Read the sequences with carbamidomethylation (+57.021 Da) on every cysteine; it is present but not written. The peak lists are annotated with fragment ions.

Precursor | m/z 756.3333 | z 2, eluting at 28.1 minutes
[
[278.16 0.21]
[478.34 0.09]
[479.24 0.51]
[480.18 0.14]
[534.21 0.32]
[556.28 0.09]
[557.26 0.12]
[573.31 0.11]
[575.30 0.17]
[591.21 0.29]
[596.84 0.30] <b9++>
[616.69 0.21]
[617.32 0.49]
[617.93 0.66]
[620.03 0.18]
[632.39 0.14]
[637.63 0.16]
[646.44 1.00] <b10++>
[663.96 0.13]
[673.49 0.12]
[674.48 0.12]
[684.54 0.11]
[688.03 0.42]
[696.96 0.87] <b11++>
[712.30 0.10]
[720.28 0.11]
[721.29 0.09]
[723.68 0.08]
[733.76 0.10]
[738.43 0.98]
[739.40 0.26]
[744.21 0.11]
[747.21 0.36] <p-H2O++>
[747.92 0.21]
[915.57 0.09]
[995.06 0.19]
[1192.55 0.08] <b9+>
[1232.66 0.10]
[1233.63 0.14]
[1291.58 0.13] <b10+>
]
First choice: KFEHCNFNDVTT
ID confidence: 65%
Precursor neutral mass: 1510.652 Da

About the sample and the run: The analysed material came from Homo sapiens. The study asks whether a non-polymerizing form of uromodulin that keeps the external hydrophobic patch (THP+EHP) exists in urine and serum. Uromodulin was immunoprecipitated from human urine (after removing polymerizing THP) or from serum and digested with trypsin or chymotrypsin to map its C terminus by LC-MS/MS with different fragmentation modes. Sample conditions: method: Orbitrap Fusion Lumos, chymotrypsin digest, CID. Digestion enzyme: chymotrypsin. Fragmentation type: CID. Fragment m/z values are accurate only to about 0.5.